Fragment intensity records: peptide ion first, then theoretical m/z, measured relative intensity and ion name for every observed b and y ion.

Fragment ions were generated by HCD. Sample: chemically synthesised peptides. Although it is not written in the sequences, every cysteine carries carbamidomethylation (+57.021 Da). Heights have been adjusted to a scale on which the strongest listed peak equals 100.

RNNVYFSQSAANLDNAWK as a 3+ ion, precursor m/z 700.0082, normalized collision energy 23
peak(147.113, 17) = y_1
peak(242.635, 1) = b_4++
peak(324.167, 10) = b_5++
peak(333.192, 19) = y_2
peak(385.194, 3) = b_3
peak(397.701, 23) = b_6++
peak(404.229, 8) = y_3
peak(430.717, 6) = y_7++
peak(441.217, 20) = b_7++
peak(466.235, 7) = y_8++
peak(484.263, 41) = b_4
peak(501.754, 8) = y_9++
peak(505.246, 11) = b_8++
peak(518.272, 11) = y_4
peak(545.270, 8) = y_10++
peak(548.762, 56) = b_9++
peak(584.281, 12) = b_10++
peak(609.299, 7) = y_11++
peak(619.799, 19) = b_11++
peak(633.299, 45) = y_5
peak(647.326, 74) = b_5
peak(652.815, 7) = y_12++
peak(676.821, 6) = b_12++
peak(726.349, 2) = y_13++
peak(733.363, 22) = b_13++
peak(746.383, 31) = y_6
peak(794.394, 73) = b_6
peak(847.898, 2) = b_15++
peak(860.426, 75) = y_7
peak(881.426, 29) = b_7
peak(883.416, 22) = b_16++
peak(914.437, 11) = y_16++
peak(931.463, 100) = y_8
peak(976.456, 2) = b_17++
peak(1002.500, 42) = y_9
peak(1009.485, 24) = b_8
peak(1089.532, 55) = y_10
peak(1096.517, 10) = b_9
peak(1167.554, 9) = b_10
peak(1217.591, 4) = y_11
peak(1238.591, 5) = b_11
peak(1304.623, 6) = y_12
peak(1352.634, 2) = b_12

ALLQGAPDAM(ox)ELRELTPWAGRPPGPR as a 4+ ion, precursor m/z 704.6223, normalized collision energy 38
peak(175.119, 42) = y_1
peak(185.128, 100) = b_2
peak(262.153, 7) = y_5++
peak(272.172, 6) = y_2
peak(298.213, 17) = b_3
peak(329.193, 3) = y_3
peak(340.204, 3) = y_6++
peak(368.714, 3) = y_7++
peak(404.233, 10) = y_8++
peak(426.246, 7) = y_4
peak(483.293, 1) = b_5
peak(497.272, 6) = y_9++
peak(523.299, 72) = y_5
peak(530.627, 1) = y_14+++
peak(545.799, 39) = y_10++
peak(568.322, 24) = y_15+++
peak(596.323, 12) = y_11++
peak(611.336, 7) = y_16+++
peak(652.865, 19) = y_12++
peak(660.348, 4) = y_17+++
peak(684.027, 24) = y_18+++
peak(717.386, 17) = y_13++
peak(722.369, 8) = y_19+++
peak(736.421, 6) = y_7
peak(754.720, 18) = y_20+++
peak(766.409, 4) = b_8
peak(778.399, 7) = y_21+++
peak(795.437, 4) = y_14++
peak(797.414, 22) = b_22+++
peak(837.446, 3) = b_9
peak(840.092, 4) = y_23+++
peak(851.979, 4) = y_15++
peak(863.446, 3) = b_16++
peak(915.482, 6) = y_25+++
peak(916.500, 6) = y_16++
peak(993.538, 10) = y_9
peak(1025.536, 3) = y_18++
peak(1090.590, 10) = y_10
peak(1191.638, 3) = y_11

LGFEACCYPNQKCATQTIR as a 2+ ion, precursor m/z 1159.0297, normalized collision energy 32
peak(175.119, 12) = y_1
peak(318.181, 4) = b_3
peak(618.357, 5) = y_5
peak(658.841, 7) = y_11++
peak(678.292, 4) = b_6
peak(689.394, 11) = y_6
peak(740.372, 5) = y_12++
peak(820.388, 5) = y_13++
peak(849.425, 22) = y_7
peak(900.403, 13) = y_14++
peak(935.922, 5) = y_15++
peak(977.520, 12) = y_8
peak(1001.386, 6) = b_8
peak(1105.578, 5) = y_9
peak(1219.621, 5) = y_10
peak(1316.674, 100) = y_11
peak(1479.737, 17) = y_12
peak(1639.768, 13) = y_13
peak(1799.799, 10) = y_14

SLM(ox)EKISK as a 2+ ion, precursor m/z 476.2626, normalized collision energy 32
peak(147.113, 26) = y_1
peak(201.123, 48) = b_2
peak(234.145, 33) = y_2
peak(347.229, 16) = y_3
peak(348.159, 9) = b_3
peak(376.205, 35) = y_6++
peak(432.747, 35) = y_7++
peak(475.324, 19) = y_4
peak(477.201, 5) = b_4
peak(604.366, 40) = y_5
peak(605.296, 7) = b_5
peak(718.380, 13) = b_6
peak(751.402, 100) = y_6
peak(805.412, 8) = b_7

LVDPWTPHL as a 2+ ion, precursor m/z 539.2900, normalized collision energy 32
peak(213.160, 30) = b_2
peak(269.161, 23) = y_2
peak(328.187, 19) = b_3
peak(366.214, 100) = y_3
peak(375.700, 32) = y_6++
peak(433.214, 8) = y_7++
peak(467.261, 16) = y_4
peak(653.341, 15) = y_5
peak(750.393, 64) = y_6
peak(865.420, 37) = y_7
peak(964.489, 6) = y_8

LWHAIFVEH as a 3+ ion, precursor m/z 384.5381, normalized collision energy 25
peak(156.077, 100) = y_1
peak(192.598, 2) = y_3++
peak(219.118, 3) = b_3++
peak(254.637, 5) = b_4++
peak(266.132, 14) = y_4++
peak(285.119, 40) = y_2
peak(300.171, 1) = b_2
peak(311.179, 2) = b_5++
peak(384.188, 39) = y_3
peak(426.722, 54) = y_7++
peak(437.230, 33) = b_3
peak(508.267, 40) = b_4
peak(519.761, 79) = y_8++
peak(531.256, 56) = y_4
peak(621.351, 10) = b_5
peak(644.340, 11) = y_5
peak(715.377, 37) = y_6
peak(768.419, 4) = b_6
peak(852.436, 4) = y_7

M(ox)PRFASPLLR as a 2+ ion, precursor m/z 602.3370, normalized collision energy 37
peak(175.119, 100) = y_1
peak(245.095, 4) = b_2
peak(288.203, 8) = y_2
peak(353.671, 4) = b_6++
peak(401.197, 3) = b_3
peak(401.287, 3) = y_3
peak(402.197, 7) = b_7++
peak(480.293, 9) = y_8++
peak(498.340, 16) = y_4
peak(528.819, 29) = y_9++
peak(585.372, 19) = y_5
peak(656.409, 24) = y_6
peak(706.334, 17) = b_6
peak(803.477, 48) = y_7
peak(916.471, 21) = b_8
peak(1029.555, 6) = b_9

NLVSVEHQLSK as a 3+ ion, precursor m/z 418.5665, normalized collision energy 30
peak(147.113, 33) = y_1
peak(228.134, 20) = b_2
peak(234.145, 31) = y_2
peak(306.677, 8) = y_5++
peak(327.203, 4) = b_3
peak(347.229, 12) = y_3
peak(371.198, 17) = y_6++
peak(420.732, 25) = y_7++
peak(464.248, 100) = y_8++
peak(475.287, 20) = y_4
peak(513.783, 32) = y_9++
peak(612.346, 32) = y_5
peak(741.389, 50) = y_6
peak(840.457, 17) = y_7
peak(927.489, 23) = y_8

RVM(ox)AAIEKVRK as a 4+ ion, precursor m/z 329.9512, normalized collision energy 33
peak(147.113, 4) = y_1
peak(202.110, 23) = b_3++
peak(256.177, 100) = b_2
peak(265.692, 5) = y_4++
peak(303.214, 12) = y_2
peak(330.214, 7) = y_5++
peak(386.756, 12) = y_6++
peak(402.282, 51) = y_3
peak(403.212, 26) = b_3
peak(422.274, 6) = y_7++
peak(457.793, 4) = y_8++
peak(474.249, 18) = b_4
peak(530.377, 42) = y_4
peak(531.310, 25) = y_9++
peak(545.286, 3) = b_5
peak(659.420, 58) = y_5
peak(772.504, 10) = y_6

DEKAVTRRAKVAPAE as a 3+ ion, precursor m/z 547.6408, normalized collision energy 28
peak(148.060, 62) = y_1
peak(219.098, 3) = y_2
peak(245.077, 6) = b_2
peak(316.150, 29) = y_3
peak(499.299, 29) = y_9++
peak(578.333, 3) = b_10++
peak(627.867, 6) = b_11++
peak(634.875, 12) = y_12++
peak(663.386, 65) = b_12++
peak(698.923, 18) = y_13++
peak(711.912, 3) = b_13++
peak(747.431, 100) = b_14++

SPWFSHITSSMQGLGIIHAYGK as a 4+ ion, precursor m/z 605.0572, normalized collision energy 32
peak(147.113, 8) = y_1
peak(185.092, 36) = b_2
peak(204.134, 26) = y_2
peak(288.150, 14) = y_5++
peak(344.692, 15) = y_6++
peak(367.198, 26) = y_3
peak(371.171, 12) = b_3
peak(371.669, 16) = b_6++
peak(401.235, 5) = y_7++
peak(428.211, 5) = b_7++
peak(429.745, 31) = y_8++
peak(429.901, 2) = y_12+++
peak(438.235, 36) = y_4
peak(478.735, 11) = b_8++
peak(486.287, 10) = y_9++
peak(514.798, 24) = y_10++
peak(518.240, 6) = b_4
peak(522.251, 10) = b_9++
peak(565.767, 10) = b_10++
peak(575.294, 65) = y_5
peak(578.827, 8) = y_11++
peak(604.986, 2) = y_17+++
peak(631.287, 4) = b_11++
peak(633.996, 3) = y_18+++
peak(644.348, 8) = y_12++
peak(683.019, 9) = y_19+++
peak(687.864, 10) = y_13++
peak(688.378, 68) = y_6
peak(695.316, 6) = b_12++
peak(723.827, 16) = b_13++
peak(731.380, 15) = y_14++
peak(742.331, 25) = b_6
peak(745.046, 12) = y_20+++
peak(780.369, 2) = b_14++
peak(781.903, 23) = y_15++
peak(801.462, 16) = y_7
peak(808.880, 3) = b_15++
peak(838.445, 7) = y_16++
peak(855.415, 8) = b_7
peak(858.483, 100) = y_8
peak(906.975, 3) = y_17++
peak(950.491, 4) = y_18++
peak(956.462, 6) = b_8
peak(971.567, 11) = y_9
peak(1028.589, 42) = y_10
peak(1043.495, 5) = b_9
peak(1130.526, 7) = b_10
peak(1156.647, 6) = y_11
peak(1261.567, 4) = b_11
peak(1287.688, 2) = y_12
peak(1446.647, 2) = b_13

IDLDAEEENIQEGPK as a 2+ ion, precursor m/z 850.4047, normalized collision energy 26
peak(229.118, 50) = b_2
peak(244.166, 8) = y_2
peak(301.187, 35) = y_3
peak(342.202, 11) = b_3
peak(430.230, 19) = y_4
peak(457.229, 32) = b_4
peak(528.266, 16) = b_5
peak(558.288, 36) = y_5
peak(586.775, 4) = y_10++
peak(622.294, 2) = y_11++
peak(657.309, 20) = b_6
peak(671.372, 17) = y_6
peak(679.807, 5) = y_12++
peak(736.349, 28) = y_13++
peak(785.415, 41) = y_7
peak(786.352, 9) = b_7
peak(914.458, 60) = y_8
peak(915.394, 4) = b_8
peak(1029.437, 9) = b_9
peak(1043.500, 100) = y_9
peak(1142.521, 15) = b_10
peak(1172.543, 91) = y_10
peak(1243.580, 62) = y_11
peak(1270.580, 4) = b_11
peak(1358.607, 62) = y_12
peak(1399.622, 5) = b_12
peak(1471.691, 12) = y_13
peak(1586.718, 8) = y_14

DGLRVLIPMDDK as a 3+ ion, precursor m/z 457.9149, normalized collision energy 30
peak(147.113, 8) = y_1
peak(221.624, 1) = b_4++
peak(262.140, 24) = y_2
peak(271.158, 2) = b_5++
peak(303.134, 44) = y_5++
peak(327.700, 5) = b_6++
peak(377.167, 20) = y_3
peak(442.241, 8) = b_4
peak(508.207, 23) = y_4
peak(541.309, 27) = b_5
peak(605.260, 100) = y_5
peak(654.393, 99) = b_6
peak(718.344, 3) = y_6
peak(767.477, 25) = b_7

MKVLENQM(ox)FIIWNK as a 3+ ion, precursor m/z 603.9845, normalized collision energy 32
peak(147.113, 36) = y_1
peak(260.143, 30) = b_2
peak(261.156, 75) = y_2
peak(358.194, 11) = b_6++
peak(359.211, 25) = b_3
peak(422.223, 10) = b_7++
peak(447.235, 85) = y_3
peak(472.295, 16) = b_4
peak(495.741, 14) = b_8++
peak(548.286, 7) = y_8++
peak(560.319, 100) = y_4
peak(601.338, 11) = b_5
peak(673.403, 46) = y_5
peak(715.381, 11) = b_6
peak(820.472, 56) = y_6
peak(843.439, 27) = b_7
peak(967.507, 13) = y_7
peak(990.475, 9) = b_8
peak(1137.543, 10) = b_9